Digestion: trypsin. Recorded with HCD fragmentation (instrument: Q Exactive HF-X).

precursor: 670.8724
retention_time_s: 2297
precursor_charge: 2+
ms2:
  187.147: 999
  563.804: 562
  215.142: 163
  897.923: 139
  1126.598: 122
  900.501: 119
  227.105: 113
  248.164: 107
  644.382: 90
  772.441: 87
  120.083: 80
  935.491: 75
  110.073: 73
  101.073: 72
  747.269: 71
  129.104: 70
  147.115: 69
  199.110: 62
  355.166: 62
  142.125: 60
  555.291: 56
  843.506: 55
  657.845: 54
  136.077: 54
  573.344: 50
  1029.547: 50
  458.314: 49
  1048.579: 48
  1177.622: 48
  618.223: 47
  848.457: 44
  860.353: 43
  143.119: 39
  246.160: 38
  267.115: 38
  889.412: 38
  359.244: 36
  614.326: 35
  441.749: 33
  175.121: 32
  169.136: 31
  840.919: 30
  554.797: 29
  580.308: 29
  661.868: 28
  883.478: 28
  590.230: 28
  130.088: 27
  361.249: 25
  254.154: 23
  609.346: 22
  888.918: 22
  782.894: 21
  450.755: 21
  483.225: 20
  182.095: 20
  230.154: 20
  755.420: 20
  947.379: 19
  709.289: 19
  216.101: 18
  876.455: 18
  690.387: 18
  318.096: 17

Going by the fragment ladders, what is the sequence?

Charge 2+ and m/z 670.8724 put the neutral mass of the precursor at 1339.730 Da.

The y-ion series, read from the C-terminus, with a start of 19.018 (water plus a proton):
y1 175.121: +156.103 = R
y2 246.160: +71.039 = A
y3 359.244: +113.084 = L/I
y4 458.314: +99.070 = V
y5 573.344: +115.030 = D
y6 644.382: +71.038 = A
y7 772.441: +128.059 = Q
y8 900.501: +128.060 = Q
y9 1029.547: +129.046 = E
y10 1126.598: +97.051 = P
Gap from the last y ion to MH+: 214.14 = a gap consistent with L/I + T

Putting the steps together: <214.14>PEQQADVLAR. This is not a full sequence. Any L could be I.

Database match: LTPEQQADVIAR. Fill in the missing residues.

LT weighs 214.132, for the gap of 214.14.
The peptide's calculated mass is 1339.710 Da.

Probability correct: 99%
Identified fragments: 187.147 a2, 563.804 y10^2, 215.142 b2, 1126.598 y10, 900.501 y8, 227.105 internal PE, 644.382 y6, 772.441 y7, 101.073 imm. Q, 199.110 internal TP, 355.166 internal PEQ, 555.291 y10-NH3^2, 573.344 y5, 1029.547 y9, 458.314 y4, 246.160 y2, 359.244 y3, 614.326 y11^2, 441.749 y8-H2O^2, 175.121 y1, 554.797 y10-H2O^2, 661.868 parent-H2O^2, 883.478 y8-NH3, 450.755 y8^2, 483.225 internal PEQQ, 755.420 y7-NH3